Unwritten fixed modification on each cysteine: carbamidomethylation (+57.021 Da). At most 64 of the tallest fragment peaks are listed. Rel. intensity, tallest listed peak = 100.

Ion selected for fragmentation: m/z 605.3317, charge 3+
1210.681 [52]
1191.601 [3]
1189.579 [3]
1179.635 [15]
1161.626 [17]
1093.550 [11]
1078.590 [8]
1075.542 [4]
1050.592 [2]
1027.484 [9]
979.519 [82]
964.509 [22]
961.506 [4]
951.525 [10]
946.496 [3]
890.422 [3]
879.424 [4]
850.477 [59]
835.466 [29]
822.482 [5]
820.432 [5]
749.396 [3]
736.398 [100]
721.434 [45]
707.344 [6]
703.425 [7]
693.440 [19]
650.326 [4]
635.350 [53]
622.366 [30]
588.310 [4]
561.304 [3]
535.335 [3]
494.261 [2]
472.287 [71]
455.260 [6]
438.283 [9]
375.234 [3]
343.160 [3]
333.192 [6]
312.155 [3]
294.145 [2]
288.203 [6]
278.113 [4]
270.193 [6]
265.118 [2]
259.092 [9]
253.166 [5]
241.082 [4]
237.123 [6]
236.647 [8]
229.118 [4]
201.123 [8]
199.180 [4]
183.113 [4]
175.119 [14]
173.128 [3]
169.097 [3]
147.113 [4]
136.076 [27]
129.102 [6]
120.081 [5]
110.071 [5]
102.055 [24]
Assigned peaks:
ion	m/z
y1	175.119
y3	375.234
y4	472.287
y4²⁺	236.647
y5	635.350
y6	736.398
y7	835.466
y8	964.509
y9	1093.550
b2	270.193
b4	438.283
b5	535.335
b6	622.366
b7	721.434
b8	850.477
b9	979.519
b10	1078.590
b11	1179.635
b15²⁺	820.432
y4-NH3	455.260
y8-H2O	946.496
y9-H2O	1075.542
b2-NH3	253.166
b7-H2O	703.425
b9-H2O	961.506
b11-H2O	1161.626
a7	693.440
a8	822.482
a9	951.525
a10	1050.592
PA internal	169.097
VT-CO internal	173.128
VT-H2O internal	183.113
VT internal	201.123
VE internal	229.118
TY-CO internal	237.123
EE-H2O internal	241.082
EE internal	259.092
TY internal	265.118
Imm-E	102.055
Imm-Y	136.076
Best candidate: LRPAPSVEEVTYPTVR [very high]
Modified residues: none
Formula: C81H132N22O25
Theoretical neutral mass: 1812.9734 Da
Error: -0.1 ppm
Order not shown by the fragments: L1-R2, P3-A4, T14-V15

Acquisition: This sample is of Nicotiana benthamiana origin. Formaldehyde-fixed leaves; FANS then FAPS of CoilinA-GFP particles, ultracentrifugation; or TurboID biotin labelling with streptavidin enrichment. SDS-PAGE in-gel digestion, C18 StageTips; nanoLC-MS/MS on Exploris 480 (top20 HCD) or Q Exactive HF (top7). The sample: material: leaf nuclear fractions and isolated Cajal bodies; extract: fluorescence-activated sorted nuclei and particles, crosslink reversed; method: label-free, Orbitrap Exploris 480, top20 HCD; pooled peak list. The protease here was trypsin. Fragment peaks have been charge-reduced to 1+ wherever their charge could be determined.